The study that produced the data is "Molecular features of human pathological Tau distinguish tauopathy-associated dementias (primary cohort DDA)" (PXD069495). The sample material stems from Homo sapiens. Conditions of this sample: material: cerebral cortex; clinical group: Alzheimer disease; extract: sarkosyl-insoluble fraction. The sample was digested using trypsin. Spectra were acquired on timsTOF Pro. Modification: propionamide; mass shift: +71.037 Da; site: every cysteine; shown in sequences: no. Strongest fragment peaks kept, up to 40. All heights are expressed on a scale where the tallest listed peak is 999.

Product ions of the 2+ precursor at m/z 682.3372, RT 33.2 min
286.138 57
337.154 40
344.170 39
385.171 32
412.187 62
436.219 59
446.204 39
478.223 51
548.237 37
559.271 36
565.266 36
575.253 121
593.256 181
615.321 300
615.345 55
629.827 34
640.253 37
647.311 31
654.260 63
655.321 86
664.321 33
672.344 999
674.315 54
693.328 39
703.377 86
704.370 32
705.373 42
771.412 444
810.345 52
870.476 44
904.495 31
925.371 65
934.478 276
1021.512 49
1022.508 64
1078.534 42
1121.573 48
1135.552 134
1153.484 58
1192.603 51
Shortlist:
#1 DLGGSYVGPTQNR (0.99)
Calculated monoisotopic mass: 1362.6528 Da
Error: +5.2 ppm
From protein: Amine oxidase [flavin-containing] B (MAOB, P27338)
Organism: Homo sapiens
Residues whose order the peaks leave open: D1-L2, P9-R13
Annotation: 286.138 = b3; 412.187 = b5-H2O; 559.271 = y11-H2O 2+; 565.266 = a6; 575.253 = b6-H2O; 593.256 = b6; 615.321 = y5; 655.321 = y6-NH3; 672.344 = y6; 674.315 = b7-H2O; 771.412 = y7; 934.478 = y8; 1021.512 = y9; 1078.534 = y10; 1135.552 = y11